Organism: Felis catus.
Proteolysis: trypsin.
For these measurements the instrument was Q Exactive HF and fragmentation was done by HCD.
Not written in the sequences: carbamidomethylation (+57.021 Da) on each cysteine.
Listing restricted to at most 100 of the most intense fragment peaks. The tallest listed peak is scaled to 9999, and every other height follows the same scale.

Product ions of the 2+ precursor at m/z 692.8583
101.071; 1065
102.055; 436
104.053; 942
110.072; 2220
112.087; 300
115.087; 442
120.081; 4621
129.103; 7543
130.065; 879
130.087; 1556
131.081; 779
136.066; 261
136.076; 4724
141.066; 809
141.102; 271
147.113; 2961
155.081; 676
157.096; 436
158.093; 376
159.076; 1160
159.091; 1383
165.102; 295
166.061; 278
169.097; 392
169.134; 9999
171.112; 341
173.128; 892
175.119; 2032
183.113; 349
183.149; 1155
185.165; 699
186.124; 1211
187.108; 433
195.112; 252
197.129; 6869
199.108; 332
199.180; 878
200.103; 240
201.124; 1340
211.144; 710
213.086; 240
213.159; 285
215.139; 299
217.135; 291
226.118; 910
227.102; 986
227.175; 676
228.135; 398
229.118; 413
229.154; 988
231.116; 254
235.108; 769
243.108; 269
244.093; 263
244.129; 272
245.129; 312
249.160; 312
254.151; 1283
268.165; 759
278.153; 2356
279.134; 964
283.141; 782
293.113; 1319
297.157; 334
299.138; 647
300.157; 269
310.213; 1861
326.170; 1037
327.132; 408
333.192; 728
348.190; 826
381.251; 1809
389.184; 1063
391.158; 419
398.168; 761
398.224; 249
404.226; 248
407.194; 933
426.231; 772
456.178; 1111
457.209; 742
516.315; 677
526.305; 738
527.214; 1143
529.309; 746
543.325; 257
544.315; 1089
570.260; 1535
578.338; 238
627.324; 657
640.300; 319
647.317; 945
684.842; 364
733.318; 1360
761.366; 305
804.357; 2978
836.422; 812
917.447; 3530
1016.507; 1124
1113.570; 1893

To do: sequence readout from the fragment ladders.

With a charge of 2+, the precursor at m/z 692.8583 amounts to 1383.702 Da as a neutral molecule.

y ions in order from the C-terminus, measured from water plus a proton (19.018):
y1 147.113: +128.095 = K
y2 278.153: +131.040 = M
y3 407.194: +129.041 = E
y4 570.260: +163.066 = Y
y5 733.318: +163.058 = Y
y6 804.357: +71.039 = A
y7 917.447: +113.090 = L/I
y8 1016.507: +99.060 = V
y9 1113.570: +97.063 = P
What is left from the last y ion to MH+: 271.14 = a gap that could be D + R

Result: <271.14>PVLAYYEMK, incomplete where a mass is shown. I and L are not distinguished.

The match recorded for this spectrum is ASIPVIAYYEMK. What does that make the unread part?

Gap 271.14 -> ASI (271.153)
Total: 1383.711 Da calculated, 1383.702 Da from the precursor.

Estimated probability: 0.99
Fragment ions: 147.113 is y1+, 278.153 is y2+, 407.194 is y3+, 570.260 is y4+, 733.318 is y5+, 804.357 is y6+, 917.447 is y7+, 1016.507 is y8+, 1113.570 is y9+, 159.076 is b2+, 129.103 is y1-H2O+, 130.087 is y1-NH3+, 389.184 is y3-H2O+, 141.066 is b2-H2O+, 254.151 is b3-H2O+, 131.081 is a2+, 310.213 is int. IPV, 348.190 is int. IAY, 381.251 is int. PVIA, 398.168 is int. AYY, 456.178 is int. YYE, 527.214 is int. AYYE, 544.315 is int. PVIAY, 102.055 is imm E, 104.053 is imm M, 136.076 is imm Y